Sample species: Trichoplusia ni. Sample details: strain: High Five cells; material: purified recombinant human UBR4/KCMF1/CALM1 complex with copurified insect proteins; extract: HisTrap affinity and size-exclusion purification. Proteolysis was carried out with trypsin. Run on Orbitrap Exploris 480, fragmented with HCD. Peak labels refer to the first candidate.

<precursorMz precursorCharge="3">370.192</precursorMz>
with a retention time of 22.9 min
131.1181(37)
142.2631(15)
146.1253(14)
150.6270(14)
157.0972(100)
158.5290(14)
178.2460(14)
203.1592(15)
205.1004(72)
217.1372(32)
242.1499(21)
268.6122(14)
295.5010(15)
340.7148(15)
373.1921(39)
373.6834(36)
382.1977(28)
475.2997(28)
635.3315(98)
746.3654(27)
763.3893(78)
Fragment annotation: {"y4": 475.2997, "y5 +C[+57.0215]": 635.3315, "y6 +Q": 763.3893, "y6++": 382.1977, "y6-NH3": 746.3654, "y6-H2O++": 373.1921, "y6-NH3++": 373.6834, "a2": 205.1004, "IQ internal": 242.1499}
Assignment: TMIQC[+57.0215]ARTK (confidence 90%)
Calculated mass: 1107.5529 Da
Share of listed intensity explained: 59%
From protein: Histone deacetylase complex subunit SAP30 homolog (LOC113508515, A0A7E5X2H6)
Observed mass: 1107.554 Da